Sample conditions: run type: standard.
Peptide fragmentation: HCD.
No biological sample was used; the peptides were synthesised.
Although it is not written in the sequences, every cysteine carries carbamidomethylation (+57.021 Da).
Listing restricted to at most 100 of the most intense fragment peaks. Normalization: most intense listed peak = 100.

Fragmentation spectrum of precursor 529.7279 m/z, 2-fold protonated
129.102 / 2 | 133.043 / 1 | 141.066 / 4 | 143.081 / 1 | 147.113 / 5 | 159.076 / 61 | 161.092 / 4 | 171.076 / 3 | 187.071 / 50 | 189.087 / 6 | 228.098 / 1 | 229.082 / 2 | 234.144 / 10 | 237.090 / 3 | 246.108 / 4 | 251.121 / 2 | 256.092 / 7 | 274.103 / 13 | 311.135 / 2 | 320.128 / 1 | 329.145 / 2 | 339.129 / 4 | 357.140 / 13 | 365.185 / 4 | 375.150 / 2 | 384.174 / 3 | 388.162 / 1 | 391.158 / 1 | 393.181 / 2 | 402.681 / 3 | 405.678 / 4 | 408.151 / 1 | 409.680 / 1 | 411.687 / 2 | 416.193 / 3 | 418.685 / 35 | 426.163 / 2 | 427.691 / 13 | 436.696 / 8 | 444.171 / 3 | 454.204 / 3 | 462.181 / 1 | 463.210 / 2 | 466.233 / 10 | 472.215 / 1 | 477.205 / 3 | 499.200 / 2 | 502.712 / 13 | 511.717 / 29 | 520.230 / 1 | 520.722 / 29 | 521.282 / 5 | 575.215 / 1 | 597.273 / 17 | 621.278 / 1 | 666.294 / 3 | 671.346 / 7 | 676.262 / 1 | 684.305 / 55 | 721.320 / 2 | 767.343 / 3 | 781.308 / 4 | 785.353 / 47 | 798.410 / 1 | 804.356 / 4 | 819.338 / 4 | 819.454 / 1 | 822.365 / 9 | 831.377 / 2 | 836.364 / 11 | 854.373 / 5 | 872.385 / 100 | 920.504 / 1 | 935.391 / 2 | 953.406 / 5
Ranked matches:
1) DASTSMTMSK - 99%
Mods: none; Formula: C40H71N11O18S2; Mass error: -0.7 ppm; Intensity explained: 72%; Backbone bonds with an ion: 9 of 9; Residues the ladder does not order: none
Matched peaks: 129.102 = y1-H2O+, 147.113 = y1+, 159.076 = a2+, 161.092 = internal ST-CO, 171.076 = internal ST-H2O, 187.071 = b2+, 189.087 = internal ST, 234.144 = y2+, 246.108 = a3+, 256.092 = b3-H2O+, 274.103 = b3+, 320.128 = internal TSM, 357.140 = b4-H2O+, 365.185 = y3+, 375.150 = b4+, 384.174 = y7-H2O++, 393.181 = y7++, 427.691 = y8-H2O++, 436.696 = y8++, 444.171 = b5-H2O+, 462.181 = b5+, 463.210 = y9-H2O++, 466.233 = y4+, 472.215 = y9++, 520.722 = precursor-H2O++, 575.215 = b6-H2O+, 597.273 = y5+, 666.294 = y6-H2O+, 676.262 = b7-H2O+, 684.305 = y6+, 767.343 = y7-H2O+, 785.353 = y7+, 854.373 = y8-H2O+, 872.385 = y8+